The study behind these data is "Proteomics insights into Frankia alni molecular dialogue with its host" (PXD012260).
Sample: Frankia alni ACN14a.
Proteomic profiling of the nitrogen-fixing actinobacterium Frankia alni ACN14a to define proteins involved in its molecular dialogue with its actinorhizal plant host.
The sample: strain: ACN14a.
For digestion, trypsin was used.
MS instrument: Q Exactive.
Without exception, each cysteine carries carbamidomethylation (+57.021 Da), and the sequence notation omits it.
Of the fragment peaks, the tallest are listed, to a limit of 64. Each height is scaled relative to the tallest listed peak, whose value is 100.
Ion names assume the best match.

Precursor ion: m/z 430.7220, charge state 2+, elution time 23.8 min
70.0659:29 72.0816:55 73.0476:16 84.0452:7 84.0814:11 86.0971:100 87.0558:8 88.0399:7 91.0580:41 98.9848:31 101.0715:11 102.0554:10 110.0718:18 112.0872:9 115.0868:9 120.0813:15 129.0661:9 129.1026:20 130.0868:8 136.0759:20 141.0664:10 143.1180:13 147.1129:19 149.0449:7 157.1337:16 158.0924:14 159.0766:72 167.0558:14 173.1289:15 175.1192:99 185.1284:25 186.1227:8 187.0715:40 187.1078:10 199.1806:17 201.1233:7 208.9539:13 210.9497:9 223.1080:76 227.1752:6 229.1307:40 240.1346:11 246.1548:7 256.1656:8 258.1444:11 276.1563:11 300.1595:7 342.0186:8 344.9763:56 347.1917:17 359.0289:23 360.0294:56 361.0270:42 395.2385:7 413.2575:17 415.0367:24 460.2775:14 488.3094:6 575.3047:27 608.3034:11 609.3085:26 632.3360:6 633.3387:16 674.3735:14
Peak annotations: 86.0971 Imm-L/I, 159.0766 a2, 72.0816 Imm-V, 187.0715 b2, 575.3047 y5, 129.1026 y1-H2O, 147.1129 y1, 347.1917 y3, 674.3735 y6, 460.2775 y4, 276.1563 y2, 84.0814 Imm-K-NH3, 258.1444 a3, 102.0554 Imm-E, 130.0868 y1-NH3, 84.0452 Imm-E-H2O, 88.0399 a1
Sequence: DAVDIAEK
How sure: very high
Mods: none
Precursor mass error: +0.9 ppm
Explained intensity: 32%
Protein match: Alanine racemase (FRAAL1122, Q0RRN1)
Organism: Frankia alni
Stretches of unproven order: D1-A2